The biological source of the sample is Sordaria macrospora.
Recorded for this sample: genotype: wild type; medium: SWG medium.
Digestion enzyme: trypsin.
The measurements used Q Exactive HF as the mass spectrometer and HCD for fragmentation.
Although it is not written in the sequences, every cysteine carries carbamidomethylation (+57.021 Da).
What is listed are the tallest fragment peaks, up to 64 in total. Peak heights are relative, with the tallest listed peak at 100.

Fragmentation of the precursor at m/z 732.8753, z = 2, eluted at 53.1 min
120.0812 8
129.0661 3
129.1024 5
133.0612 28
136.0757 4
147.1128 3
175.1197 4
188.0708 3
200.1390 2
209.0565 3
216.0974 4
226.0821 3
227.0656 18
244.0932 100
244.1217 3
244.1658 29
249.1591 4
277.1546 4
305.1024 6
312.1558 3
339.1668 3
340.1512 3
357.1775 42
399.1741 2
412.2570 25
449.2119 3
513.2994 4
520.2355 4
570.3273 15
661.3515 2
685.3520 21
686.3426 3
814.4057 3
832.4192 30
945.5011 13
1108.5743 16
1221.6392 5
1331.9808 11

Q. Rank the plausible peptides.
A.
- DQLYIFN(+0.98)GTPAPK (very high)

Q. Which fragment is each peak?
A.
147.1128: y1
244.1658: y2
412.2570: y4
513.2994: y5
570.3273: y6
685.3520: y7
832.4192: y8
945.5011: y9
1108.5743: y10
1221.6392: y11
244.0932: b2
357.1775: b3
520.2355: b4
129.1024: y1-H2O
277.1546: y6-NH3++
814.4057: y8-H2O
226.0821: b2-H2O
227.0656: b2-NH3
339.1668: b3-H2O
340.1512: b3-NH3
216.0974: a2
120.0812: Imm-F
136.0757: Imm-Y

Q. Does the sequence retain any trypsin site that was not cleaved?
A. Missed cleavages: none.

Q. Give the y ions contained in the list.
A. y1, y2, y4, y5, y6, y7, y8, y9, y10 and y11.